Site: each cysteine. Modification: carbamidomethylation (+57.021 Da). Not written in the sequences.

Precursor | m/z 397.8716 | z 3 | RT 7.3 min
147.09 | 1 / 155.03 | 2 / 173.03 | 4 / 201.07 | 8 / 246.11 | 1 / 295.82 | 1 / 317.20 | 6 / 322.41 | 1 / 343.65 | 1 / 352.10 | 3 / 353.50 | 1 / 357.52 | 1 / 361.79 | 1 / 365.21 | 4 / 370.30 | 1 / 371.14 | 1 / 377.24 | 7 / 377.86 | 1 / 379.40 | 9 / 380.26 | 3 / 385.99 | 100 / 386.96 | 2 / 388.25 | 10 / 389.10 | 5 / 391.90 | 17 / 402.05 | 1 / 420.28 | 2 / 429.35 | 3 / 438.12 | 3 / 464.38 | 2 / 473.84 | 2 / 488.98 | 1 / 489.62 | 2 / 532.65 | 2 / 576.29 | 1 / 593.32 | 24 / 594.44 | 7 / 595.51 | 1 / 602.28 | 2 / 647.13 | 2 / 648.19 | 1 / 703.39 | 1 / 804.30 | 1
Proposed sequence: SDKAEATTAAAR
Confidence: very high, 99%
Lower-ranked matches: none close
Intensity explained: 17%; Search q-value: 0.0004; Neutral mass: 1190.593 Da; Residues whose order the peaks leave open: S1-T7, A10-R12
Peak labels: 317.20 y3, 388.25 y4, 352.10 b7²⁺, 438.12 b9²⁺, 429.35 b9-H2O²⁺, 391.90 parent-H2O³⁺

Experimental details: The study covers Acetobacterium wieringae and Anaerotignum neopropionicum DSM 3847. Sample details: strain: Acetobacterium wieringae strain JM + Anaerotignum neopropionicum DSM 3847; material: cell pellet; treatment: carbon monoxide with 20 mM acetate; medium: basal medium with 1 mM formate, 0.1 g/L yeast extract, 20 mM acetate, CO/N2/CO2 (50:30:20) headspace; time: day 4; extract: SDS lysate, in-gel trypsin digest; fraction: gel slice 2. The proteins had been digested by trypsin. Mass spectrometer: LTQ Orbitrap. Fragmentation method: CID. Fragment tolerance: 0.5 m/z.